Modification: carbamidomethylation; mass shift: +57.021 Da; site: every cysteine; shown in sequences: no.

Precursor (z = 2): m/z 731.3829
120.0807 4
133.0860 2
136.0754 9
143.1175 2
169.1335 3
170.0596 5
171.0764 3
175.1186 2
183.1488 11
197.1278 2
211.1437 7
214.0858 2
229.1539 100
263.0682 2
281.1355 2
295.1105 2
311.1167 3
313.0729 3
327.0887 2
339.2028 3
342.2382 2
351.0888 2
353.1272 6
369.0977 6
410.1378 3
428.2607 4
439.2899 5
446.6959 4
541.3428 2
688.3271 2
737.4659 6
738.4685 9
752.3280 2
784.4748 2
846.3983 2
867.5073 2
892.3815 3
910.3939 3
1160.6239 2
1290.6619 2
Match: FM[+15.9949]DASALTGIPLPL 99%
Modifications: oxidation on M2
Mass error: -5.0 ppm
Explained intensity: 58%
Bonds covered: 7 of 13
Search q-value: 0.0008
Protein: Cyclin-dependent kinase 2 (CDK2, P24941)
Organism: Homo sapiens
Precursor neutral mass: 1460.751 Da
Fragment matches:
229.1539,y2
342.2382,y3
439.2899,y4
295.1105,b2
410.1378,b3
752.3280,b7
910.3939,b9
211.1437,y2-18
688.3271,b7-64
846.3983,b9-64
892.3815,b9-18
263.0682,int(M[+15.9949]D)
120.0807,imm. F

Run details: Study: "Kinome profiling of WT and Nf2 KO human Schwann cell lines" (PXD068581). Species: Homo sapiens. Experimental condition: strain: hTERT ipn02.3 2lambda Schwann cell line; material: cultured Schwann cells; genotype: NF2 knockout; clone: NF2 knockout clone 3; medium: DMEM with 10% fetal bovine serum; extract: multiplexed kinase inhibitor bead (MIB) enrichment. Proteins were digested with trypsin. The instrument in this experiment was Q Exactive HF; ions were fragmented by HCD.